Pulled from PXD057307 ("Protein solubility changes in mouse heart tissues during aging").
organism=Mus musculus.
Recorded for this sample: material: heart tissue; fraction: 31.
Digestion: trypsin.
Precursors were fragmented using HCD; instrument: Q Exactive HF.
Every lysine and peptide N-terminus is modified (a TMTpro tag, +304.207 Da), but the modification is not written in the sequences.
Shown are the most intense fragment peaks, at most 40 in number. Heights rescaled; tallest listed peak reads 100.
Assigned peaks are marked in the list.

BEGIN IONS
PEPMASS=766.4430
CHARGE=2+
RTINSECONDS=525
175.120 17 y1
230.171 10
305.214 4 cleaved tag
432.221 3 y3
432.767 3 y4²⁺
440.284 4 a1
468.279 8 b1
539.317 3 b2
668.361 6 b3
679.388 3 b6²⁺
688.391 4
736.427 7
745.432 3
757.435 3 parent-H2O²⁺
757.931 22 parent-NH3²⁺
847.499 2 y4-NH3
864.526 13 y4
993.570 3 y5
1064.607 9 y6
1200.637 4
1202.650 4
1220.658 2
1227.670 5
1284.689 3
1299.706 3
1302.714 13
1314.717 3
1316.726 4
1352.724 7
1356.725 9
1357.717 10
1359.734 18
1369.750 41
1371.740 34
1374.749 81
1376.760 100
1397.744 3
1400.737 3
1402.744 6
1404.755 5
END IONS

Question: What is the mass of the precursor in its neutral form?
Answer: From (m/z − 1.00728) × 2 we get 1530.871 Da.

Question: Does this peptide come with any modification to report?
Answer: Nope.

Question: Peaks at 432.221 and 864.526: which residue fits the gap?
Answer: The separation is 432.305, consistent with lysine (K) with a TMTpro tag at residue mass 432.302.

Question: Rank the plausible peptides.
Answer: YAEKQER
Estimated probability: 99%
Other candidates: -